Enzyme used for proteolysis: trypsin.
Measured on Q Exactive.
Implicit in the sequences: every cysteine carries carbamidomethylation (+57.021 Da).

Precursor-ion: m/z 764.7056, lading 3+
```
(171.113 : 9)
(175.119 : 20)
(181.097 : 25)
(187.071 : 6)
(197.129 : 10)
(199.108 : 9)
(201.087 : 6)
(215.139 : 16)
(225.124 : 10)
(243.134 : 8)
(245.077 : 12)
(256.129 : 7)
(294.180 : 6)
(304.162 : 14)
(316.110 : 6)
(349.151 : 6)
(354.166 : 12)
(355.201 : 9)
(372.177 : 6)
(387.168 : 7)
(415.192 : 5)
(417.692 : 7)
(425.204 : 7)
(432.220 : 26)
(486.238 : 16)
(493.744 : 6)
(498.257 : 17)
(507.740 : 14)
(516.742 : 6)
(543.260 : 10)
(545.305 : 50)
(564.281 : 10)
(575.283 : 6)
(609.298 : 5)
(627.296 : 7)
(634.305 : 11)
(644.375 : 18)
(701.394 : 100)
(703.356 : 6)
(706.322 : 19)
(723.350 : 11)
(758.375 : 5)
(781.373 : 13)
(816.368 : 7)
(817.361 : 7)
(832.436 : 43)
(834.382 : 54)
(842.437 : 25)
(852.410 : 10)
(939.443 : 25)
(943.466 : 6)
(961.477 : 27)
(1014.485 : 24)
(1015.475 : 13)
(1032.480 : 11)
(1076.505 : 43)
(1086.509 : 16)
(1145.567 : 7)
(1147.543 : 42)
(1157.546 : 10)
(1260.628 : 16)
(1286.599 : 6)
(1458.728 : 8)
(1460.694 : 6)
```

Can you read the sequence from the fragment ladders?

From precursor m/z 764.7056 and charge 3+, the neutral mass comes to 2291.095 Da.

The y-ion series, read from the C-terminus, with a start of 19.018 (water plus a proton):
y1 175.119: +156.101 = R
y2 304.162: +129.043 = E
y3 432.220: +128.058 = Q
y4 545.305: +113.085 = L/I
y5 644.375: +99.070 = V
y6 701.394: +57.019 = G
y7 832.436: +131.042 = M
y8 961.477: +129.041 = E
y9 1076.505: +115.028 = D
y10 1147.543: +71.038 = A
y11 1260.628: +113.085 = L/I
y13 1458.728: +198.100 = perhaps P + T (order unknown)
Delta mass, final y ion to intact peptide (MH+): 833.37 = a stretch that the mass alone does not identify

b ions, from the N-terminus, starting at a proton (1.007):
b(n) 387.168: +386.161 = a stretch that the mass alone does not identify
b(n) 486.238: +99.070 = V
b(n) 543.260: +57.022 = G
b(n) 706.322: +163.062 = Y
b(n) 834.382: +128.060 = Q
b(n) 1032.480: +198.098 = perhaps P + T (order unknown)
b(n) 1145.567: +113.087 = L/I

These singly charged ions give only part of the sequence: {386.161}VGYQ{198.098}LADEMGVLQER. Leu and Ile weigh the same, so both are written L.

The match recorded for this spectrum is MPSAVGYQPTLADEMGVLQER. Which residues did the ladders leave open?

Gap 386.161 -> MPSA (386.162)
Gap 198.098 -> PT (198.100)
Total: 2291.093 Da calculated, 2291.095 Da from the precursor.

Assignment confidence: near certain
Assignments: 175.12 (y1+) | 304.16 (y2+) | 432.22 (y3+) | 545.31 (y4+) | 644.38 (y5+) | 701.39 (y6+) | 832.44 (y7+) | 961.48 (y8+) | 1076.51 (y9+) | 1147.54 (y10+) | 1260.63 (y11+) | 1458.73 (y13+) | 387.17 (b4+) | 486.24 (b5+) | 543.26 (b6+) | 706.32 (b7+) | 834.38 (b8+) | 1032.48 (b10+) | 1145.57 (b11+) | 415.19 (y3-NH3+) | 943.47 (y8-H2O+) | 816.37 (b8-H2O+) | 817.36 (b8-NH3+) | 171.11 (internal-AV) | 181.10 (internal-PT-H2O) | 187.07 (internal-AD) | 197.13 (internal-TL-H2O) | 199.11 (internal-PT) | 215.14 (internal-TL) | 245.08 (internal-DE) | 256.13 (internal-PSA) | 349.15 (internal-GYQ) | 355.20 (internal-PSAV) | 498.26 (internal-PTLAD) | 575.28 (internal-PSAVGY) | 627.30 (internal-PTLADE)
Another precursor seems to contribute: ELEAFSAFGSDLDK [z=2] - 243.13 (b2+) | 372.18 (b3+) | 634.31 (y6+) | 781.37 (y7+) | 852.41 (y8+) | 939.44 (y9+) | 1086.51 (y10+) | 1157.55 (y11+) | 1286.60 (y12+)